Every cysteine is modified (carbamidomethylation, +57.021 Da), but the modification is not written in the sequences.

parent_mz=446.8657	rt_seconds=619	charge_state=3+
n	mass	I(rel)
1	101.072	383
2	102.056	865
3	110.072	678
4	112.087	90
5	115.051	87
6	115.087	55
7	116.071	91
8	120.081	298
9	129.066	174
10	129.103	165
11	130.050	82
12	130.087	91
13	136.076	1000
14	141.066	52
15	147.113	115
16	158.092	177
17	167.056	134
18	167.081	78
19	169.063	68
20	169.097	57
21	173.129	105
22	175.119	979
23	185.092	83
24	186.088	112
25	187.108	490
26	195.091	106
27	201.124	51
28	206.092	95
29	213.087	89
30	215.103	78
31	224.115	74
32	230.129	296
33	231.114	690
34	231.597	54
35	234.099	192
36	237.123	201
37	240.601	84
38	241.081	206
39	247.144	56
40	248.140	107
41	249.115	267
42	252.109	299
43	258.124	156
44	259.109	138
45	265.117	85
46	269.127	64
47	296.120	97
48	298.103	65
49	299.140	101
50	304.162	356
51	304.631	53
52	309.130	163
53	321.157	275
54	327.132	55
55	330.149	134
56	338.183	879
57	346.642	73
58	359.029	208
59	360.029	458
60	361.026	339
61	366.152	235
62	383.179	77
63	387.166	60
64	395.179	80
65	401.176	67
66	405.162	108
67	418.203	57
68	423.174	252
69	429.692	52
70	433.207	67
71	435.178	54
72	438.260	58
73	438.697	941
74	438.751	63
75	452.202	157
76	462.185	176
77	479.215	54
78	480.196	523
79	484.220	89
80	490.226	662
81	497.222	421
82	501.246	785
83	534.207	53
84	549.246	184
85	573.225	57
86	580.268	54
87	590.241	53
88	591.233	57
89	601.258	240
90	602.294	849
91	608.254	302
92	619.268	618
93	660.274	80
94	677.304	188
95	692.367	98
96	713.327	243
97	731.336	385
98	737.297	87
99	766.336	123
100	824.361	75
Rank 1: GGHGGGGQETYYR (99%)
Molecular formula: C56H79N19O20 | Mass error: +0.3 ppm | Intensity explained: 52% | Bond coverage: 11 of 12 | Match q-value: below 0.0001 | Precursor neutral mass: 1337.575 Da | Residues whose order the peaks leave open: none
Fragment annotation:
101.07 → imm Q
102.06 → imm E
110.07 → imm H
112.09 → imm R-17
115.05 → b2
136.08 → imm Y
158.09 → y1-17
175.12 → y1
186.09 → internal GQ
224.12 → a3
231.60 → b7-18^2
234.10 → b3-18
237.12 → internal TY-28
240.60 → b7^2
252.11 → b3
265.12 → internal TY
296.12 → b8-17^2
299.14 → internal YY-28
304.63 → b8^2
309.13 → b4
321.16 → y2-17
327.13 → internal YY
338.18 → y2
366.15 → b5
395.18 → a6
405.16 → b6-18
423.17 → b6
452.20 → a7
462.19 → b7-18
480.20 → b7
484.22 → y3-17
501.25 → y3
590.24 → b8-18
591.23 → b8-17
602.29 → y4
608.25 → b8
713.33 → y5-18
731.34 → y5
737.30 → b9

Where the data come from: The digestion used trypsin. How were the ions fragmented? By HCD.